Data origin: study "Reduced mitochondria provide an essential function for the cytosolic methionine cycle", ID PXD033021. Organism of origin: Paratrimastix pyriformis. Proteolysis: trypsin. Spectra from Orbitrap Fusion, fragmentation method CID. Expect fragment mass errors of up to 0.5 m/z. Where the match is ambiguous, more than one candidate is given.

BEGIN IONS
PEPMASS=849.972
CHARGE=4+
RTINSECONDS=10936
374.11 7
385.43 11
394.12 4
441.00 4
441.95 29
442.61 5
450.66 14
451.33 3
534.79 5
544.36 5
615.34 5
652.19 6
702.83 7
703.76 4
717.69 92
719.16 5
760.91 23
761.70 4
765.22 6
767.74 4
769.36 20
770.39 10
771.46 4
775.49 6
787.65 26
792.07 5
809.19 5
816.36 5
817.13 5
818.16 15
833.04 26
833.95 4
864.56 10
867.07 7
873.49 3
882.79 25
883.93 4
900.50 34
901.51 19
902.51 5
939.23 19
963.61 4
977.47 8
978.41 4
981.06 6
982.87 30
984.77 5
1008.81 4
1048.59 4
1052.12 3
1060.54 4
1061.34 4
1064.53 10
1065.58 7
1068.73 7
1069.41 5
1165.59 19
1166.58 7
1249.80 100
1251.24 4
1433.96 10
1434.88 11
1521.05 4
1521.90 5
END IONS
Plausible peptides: {"(+229.16)-SLNAATLPAPEAADIVISPPYLFLETVQAR": "near certain, 99%"}
Elemental formula: C153[13C]4H251N36[15N]O46
Calculated monoisotopic mass: 3395.8543 Da
Bonds covered: 15 of 29
From protein: Triosephosphate isomerase (TPI, A0SNX0)
Protein's organism: Paratrimastix pyriformis
Termini: one end was not made by the enzyme
Order taken from the database: S1-N3, A5-T6, P8-A9, D14-I15, P19-L22, L24-V27, Q28-R30
Peak labels: 374.11 y3, 816.36 y7, 963.61 y8, 1433.96 y12, 717.69 y12^2, 760.91 y13^2, 867.07 y15^2, 981.06 y17^2, 1052.12 y19^2, 544.36 b3, 615.34 b4, 787.65 b6, 900.50 b7, 450.66 b7^2, 1068.73 b9, 1165.59 b10, 833.04 b15^2, 882.79 b16^2, 939.23 b17^2, 982.87 b18^2, 769.36 b6-H2O, 873.49 b16-H2O^2, 770.39 b6-H2O+i, 901.51 b7+i, 1166.58 b10+i, 1434.88 y12+i